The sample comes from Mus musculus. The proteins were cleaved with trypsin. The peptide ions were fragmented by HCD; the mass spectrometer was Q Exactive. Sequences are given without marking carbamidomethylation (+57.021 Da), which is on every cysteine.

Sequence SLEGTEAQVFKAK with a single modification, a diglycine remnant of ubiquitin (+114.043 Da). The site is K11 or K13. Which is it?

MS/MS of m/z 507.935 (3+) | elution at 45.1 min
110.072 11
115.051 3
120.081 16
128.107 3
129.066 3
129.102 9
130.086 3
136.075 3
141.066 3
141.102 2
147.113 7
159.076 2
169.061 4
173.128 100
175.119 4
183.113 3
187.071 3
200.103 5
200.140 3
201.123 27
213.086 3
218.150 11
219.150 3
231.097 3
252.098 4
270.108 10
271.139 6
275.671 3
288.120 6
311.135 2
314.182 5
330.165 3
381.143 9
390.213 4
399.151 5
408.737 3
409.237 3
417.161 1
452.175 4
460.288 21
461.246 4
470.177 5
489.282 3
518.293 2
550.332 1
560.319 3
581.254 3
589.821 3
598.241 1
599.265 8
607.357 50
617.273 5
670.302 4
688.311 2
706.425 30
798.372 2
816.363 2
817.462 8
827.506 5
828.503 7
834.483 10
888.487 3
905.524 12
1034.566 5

Evidence: y1+ at 147.113 and y2+ at 218.150. Fits K11. Does not fit K13. Assigned site K11: SLEGTEAQVFK[GG]AK.

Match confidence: near certain
Assignments: 173.128 (a2+) | 607.357 (y4+) | 706.425 (y5+) | 201.123 (b2+) | 460.288 (y3+) | 120.081 (imm(F)) | 905.524 (y7+) | 218.150 (y2+) | 270.108 (int(EGT-H2O)) | 834.483 (y6+) | 129.102 (y1-H2O+) | 817.462 (y6-NH3+) | 599.265 (b6-H2O+) | 147.113 (y1+) | 288.120 (int(EGT)) | 617.273 (b6+) | 314.182 (int(K[GG]A)) | 1034.566 (y8+) | 200.103 (int(AQ)) | 670.302 (b7-H2O+) | 390.213 (int(FK[GG])) | 169.061 (int(EG-H2O)) | 231.097 (int(TE)) | 183.113 (b2-H2O+) | 130.086 (y1-NH3+) | 489.282 (int(VFK[GG])) | 200.140 (y2-H2O+) | 187.071 (int(EG)) | 888.487 (y7-NH3+) | 409.237 (y6-NH3++) | 213.086 (int(TE-H2O)) | 141.066 (int(GT-H2O)) | 330.165 (b3+) | 560.319 (int(VFK[GG]A)) | 688.311 (b7+) | 159.076 (int(GT)) | 417.161 (int(EGTE))